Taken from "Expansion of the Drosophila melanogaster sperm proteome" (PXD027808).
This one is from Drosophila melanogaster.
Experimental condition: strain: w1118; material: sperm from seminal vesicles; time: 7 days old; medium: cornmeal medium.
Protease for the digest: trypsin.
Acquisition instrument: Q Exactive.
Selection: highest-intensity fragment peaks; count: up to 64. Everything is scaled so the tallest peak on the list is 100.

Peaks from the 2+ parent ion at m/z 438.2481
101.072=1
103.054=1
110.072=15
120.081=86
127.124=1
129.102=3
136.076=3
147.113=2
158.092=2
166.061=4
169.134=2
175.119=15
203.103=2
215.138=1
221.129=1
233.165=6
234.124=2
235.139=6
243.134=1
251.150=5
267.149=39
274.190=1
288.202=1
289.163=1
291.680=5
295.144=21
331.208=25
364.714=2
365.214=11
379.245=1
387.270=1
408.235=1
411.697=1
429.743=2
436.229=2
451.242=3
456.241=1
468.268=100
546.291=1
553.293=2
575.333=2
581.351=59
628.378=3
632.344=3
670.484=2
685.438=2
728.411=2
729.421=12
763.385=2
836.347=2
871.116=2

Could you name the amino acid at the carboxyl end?
R, that is, arginine.

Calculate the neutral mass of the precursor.
The value is 874.482 Da, the product of (m/z − 1.00728) and 2.

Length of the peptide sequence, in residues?
Peptide length = 7 residues.

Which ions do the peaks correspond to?
- immonium H, 110.072
- immonium F, 120.081
- y1-NH3, 158.092
- y1, 175.119
- int IH, 251.150
- a2, 267.149
- y2, 274.190
- b2, 295.144
- y3, 331.208
- y6++, 364.714
- y4-NH3, 451.242
- y4, 468.268
- y5, 581.351

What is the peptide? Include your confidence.
FFIHGVR, firm

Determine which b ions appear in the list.
b2.

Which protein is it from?
MIP05510p (CG12973, Q9VP43), residues 719 to 725.